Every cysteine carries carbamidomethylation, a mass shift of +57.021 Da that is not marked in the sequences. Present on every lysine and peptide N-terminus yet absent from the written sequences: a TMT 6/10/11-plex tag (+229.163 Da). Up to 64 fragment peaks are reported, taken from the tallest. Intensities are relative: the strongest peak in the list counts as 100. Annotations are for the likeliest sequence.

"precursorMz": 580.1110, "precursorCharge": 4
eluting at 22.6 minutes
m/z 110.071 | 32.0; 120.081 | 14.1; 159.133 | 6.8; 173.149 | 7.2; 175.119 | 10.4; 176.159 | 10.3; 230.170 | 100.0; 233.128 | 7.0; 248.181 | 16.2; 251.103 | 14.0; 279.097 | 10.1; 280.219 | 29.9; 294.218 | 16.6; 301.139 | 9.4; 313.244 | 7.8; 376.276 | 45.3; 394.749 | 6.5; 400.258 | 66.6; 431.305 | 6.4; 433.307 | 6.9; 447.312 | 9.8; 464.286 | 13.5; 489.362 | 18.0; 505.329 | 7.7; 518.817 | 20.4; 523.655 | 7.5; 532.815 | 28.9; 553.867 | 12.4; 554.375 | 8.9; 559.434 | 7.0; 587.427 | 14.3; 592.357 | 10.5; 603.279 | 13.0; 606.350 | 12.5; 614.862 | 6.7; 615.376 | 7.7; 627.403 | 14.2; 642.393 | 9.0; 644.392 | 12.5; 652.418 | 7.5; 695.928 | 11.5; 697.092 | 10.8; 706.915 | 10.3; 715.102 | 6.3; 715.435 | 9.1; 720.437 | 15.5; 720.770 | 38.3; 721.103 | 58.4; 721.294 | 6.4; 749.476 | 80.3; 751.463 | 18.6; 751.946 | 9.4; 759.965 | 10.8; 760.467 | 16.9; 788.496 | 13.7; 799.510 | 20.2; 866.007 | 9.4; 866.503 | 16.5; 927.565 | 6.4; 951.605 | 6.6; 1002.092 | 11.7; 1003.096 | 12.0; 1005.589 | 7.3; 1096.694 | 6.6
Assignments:
y1	376.276
y2	489.362
y3	652.418
y4	749.476
y5++	553.867
y6++	627.403
y7++	695.928
y8++	759.965
y10++	866.007
b1	587.427
b1++	294.218
b3	799.510
b3++	400.258
b4	927.565
b4++	464.286
b5++	532.815
b6++	606.350
b7+++	523.655
a1	559.434
int FK	505.329
int HFK	642.393
Imm-H	110.071
Imm-F	120.081
tag ion	230.170
y8++ isotope	760.467
y10++ isotope	866.503
Peptide matches:
#1 KPDQHFKPYLK (firm)
PTMs: only the fixed ones; Precursor error: +0.8 ppm; Explained intensity: 56%; Cleavages seen: 9 of 10; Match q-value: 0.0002; Source protein: Autotaxin (ENPP2, Q13822); Order not fixed by the main ion series: P2-D3

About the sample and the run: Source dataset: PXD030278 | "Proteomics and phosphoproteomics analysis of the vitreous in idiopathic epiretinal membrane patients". The sample analysed here came from Homo sapiens. Sample details: material: vitreous humor. Proteolysis: trypsin. The spectra come from Orbitrap Exploris 480, and fragmentation was by HCD.